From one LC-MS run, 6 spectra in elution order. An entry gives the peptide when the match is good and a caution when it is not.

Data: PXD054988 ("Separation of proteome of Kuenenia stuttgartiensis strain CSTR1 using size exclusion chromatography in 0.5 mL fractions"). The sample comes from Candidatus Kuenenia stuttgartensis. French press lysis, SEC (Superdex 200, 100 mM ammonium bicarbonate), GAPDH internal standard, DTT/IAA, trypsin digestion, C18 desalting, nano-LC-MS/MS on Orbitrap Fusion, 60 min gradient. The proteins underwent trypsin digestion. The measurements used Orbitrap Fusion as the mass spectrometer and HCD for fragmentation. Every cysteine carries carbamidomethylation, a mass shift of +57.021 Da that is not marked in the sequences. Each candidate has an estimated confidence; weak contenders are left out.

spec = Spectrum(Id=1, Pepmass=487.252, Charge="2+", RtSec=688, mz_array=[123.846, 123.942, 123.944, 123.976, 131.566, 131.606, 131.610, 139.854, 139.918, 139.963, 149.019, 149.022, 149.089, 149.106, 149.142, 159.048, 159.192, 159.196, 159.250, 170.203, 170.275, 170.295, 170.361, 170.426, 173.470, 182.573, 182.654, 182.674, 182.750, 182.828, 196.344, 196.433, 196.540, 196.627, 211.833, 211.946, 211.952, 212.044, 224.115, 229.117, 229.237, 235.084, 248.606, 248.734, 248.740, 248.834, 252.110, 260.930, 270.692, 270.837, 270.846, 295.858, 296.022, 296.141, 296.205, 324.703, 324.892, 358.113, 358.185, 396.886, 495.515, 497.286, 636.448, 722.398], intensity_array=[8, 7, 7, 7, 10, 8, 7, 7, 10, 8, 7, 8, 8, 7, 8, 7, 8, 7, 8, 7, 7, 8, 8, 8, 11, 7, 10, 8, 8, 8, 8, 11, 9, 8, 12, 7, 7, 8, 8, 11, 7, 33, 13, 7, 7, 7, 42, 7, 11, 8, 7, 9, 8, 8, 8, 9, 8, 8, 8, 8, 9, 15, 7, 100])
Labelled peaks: none
Sequence: unassigned

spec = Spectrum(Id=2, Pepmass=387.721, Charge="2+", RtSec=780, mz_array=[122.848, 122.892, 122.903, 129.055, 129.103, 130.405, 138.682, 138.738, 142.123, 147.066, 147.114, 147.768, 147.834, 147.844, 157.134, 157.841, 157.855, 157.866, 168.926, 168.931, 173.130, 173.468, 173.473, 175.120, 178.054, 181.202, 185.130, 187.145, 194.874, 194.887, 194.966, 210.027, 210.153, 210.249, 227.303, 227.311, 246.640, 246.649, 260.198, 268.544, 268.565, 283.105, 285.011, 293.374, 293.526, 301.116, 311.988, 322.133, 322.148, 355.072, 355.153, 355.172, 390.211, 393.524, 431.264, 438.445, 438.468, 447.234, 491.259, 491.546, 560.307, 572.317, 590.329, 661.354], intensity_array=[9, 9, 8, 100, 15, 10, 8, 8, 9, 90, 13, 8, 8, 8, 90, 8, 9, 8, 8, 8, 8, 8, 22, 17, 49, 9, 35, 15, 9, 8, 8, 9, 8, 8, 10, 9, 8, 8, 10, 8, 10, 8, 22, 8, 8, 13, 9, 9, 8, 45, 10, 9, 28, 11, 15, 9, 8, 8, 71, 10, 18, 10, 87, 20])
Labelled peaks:
147.114: y1 +K
260.198: y2 +I
431.264: y4 +GN
560.307: y5 +E
661.354: y6 +T
129.103: y1-H2O
187.145: a2
Sequence: LTEGNIK, strong
Intensity explained: 9%
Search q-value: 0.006

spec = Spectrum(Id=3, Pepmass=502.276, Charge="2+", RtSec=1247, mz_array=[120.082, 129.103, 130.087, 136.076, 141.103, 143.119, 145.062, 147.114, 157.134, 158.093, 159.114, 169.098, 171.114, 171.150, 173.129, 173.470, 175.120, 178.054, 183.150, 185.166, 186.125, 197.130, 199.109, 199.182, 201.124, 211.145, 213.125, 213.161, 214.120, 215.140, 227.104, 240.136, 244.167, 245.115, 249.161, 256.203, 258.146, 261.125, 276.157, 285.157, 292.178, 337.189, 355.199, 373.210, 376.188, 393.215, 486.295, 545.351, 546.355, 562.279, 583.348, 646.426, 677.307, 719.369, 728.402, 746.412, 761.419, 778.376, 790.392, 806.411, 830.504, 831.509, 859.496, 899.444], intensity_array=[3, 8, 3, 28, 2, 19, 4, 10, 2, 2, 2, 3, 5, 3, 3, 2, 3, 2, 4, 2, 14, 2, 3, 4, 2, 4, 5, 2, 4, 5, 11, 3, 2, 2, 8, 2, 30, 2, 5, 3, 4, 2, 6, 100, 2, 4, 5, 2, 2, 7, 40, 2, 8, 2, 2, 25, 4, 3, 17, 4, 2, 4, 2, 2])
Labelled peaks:
147.114: y1 +K
276.157: y2 +E
746.412: y6
258.146: b2 +KE
355.199: b3 +P
728.402: b6 +IPY
129.103: y1-H2O
130.087: y1-NH3
240.136: b2-H2O
337.189: b3-H2O
136.076: Y immonium
Sequence: KEPIPYEK, weak

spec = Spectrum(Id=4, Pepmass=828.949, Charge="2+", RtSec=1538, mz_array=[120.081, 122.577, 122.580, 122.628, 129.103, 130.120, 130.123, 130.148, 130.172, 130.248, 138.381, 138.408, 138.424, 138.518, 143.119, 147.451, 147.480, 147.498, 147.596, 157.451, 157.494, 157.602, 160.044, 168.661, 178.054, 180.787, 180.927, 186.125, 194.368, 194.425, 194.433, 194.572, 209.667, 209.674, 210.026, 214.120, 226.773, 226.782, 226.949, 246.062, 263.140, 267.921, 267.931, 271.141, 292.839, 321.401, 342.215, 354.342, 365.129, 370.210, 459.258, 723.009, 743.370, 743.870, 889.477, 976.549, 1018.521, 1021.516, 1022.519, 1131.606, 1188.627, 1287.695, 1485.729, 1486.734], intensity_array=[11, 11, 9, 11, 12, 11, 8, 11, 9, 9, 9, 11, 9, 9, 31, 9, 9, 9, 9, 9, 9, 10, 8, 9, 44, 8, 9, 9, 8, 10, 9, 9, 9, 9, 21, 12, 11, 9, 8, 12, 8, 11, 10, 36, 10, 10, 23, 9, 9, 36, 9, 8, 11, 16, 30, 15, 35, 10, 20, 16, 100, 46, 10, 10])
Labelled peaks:
889.477: y8
1018.521: y9 +E
1131.606: y10 +L
1188.627: y11 +G
1287.695: y12 +V
271.141: b3 +GVN
370.210: b4 +V
129.103: a2
342.215: a4
Sequence: GVNVVGLESQSGEIIR, strong
Intensity explained: 35%
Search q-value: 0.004

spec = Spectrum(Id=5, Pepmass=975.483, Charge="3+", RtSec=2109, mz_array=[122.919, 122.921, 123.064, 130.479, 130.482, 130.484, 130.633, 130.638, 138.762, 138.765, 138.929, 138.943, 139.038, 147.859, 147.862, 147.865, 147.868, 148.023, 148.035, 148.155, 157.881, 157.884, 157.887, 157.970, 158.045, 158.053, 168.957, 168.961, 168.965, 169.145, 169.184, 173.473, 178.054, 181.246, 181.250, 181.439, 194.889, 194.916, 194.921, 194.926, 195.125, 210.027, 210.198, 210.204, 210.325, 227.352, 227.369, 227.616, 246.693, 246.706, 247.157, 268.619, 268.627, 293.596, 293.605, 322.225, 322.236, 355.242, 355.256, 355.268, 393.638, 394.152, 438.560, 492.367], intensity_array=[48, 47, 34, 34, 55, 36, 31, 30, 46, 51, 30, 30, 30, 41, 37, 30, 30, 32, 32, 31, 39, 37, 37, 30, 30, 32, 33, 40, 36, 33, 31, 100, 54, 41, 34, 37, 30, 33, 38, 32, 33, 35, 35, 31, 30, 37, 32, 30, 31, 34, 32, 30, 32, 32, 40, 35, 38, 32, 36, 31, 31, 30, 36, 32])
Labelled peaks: none
Sequence: no peptide assigned

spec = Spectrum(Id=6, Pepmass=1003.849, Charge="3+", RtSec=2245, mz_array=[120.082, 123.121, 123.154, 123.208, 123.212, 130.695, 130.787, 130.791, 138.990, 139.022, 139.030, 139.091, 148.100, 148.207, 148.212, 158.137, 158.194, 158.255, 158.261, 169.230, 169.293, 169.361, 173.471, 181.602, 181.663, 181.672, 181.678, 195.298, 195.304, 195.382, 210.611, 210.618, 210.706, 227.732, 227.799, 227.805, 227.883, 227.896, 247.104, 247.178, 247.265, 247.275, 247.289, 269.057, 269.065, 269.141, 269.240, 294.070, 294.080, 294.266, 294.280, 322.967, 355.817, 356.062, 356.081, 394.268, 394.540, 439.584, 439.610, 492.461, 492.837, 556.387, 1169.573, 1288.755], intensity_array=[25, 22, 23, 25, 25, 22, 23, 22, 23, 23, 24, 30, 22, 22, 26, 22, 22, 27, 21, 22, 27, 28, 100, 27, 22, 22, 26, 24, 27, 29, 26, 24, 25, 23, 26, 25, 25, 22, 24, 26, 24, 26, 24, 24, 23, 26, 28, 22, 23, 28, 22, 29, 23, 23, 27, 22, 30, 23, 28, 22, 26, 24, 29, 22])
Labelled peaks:
1288.755: y12
1169.573: b10
120.082: F immonium
Sequence: [Gln->pyro-Glu]-QTTEEELKQVFEEFGQVTSVTIIKDK, weak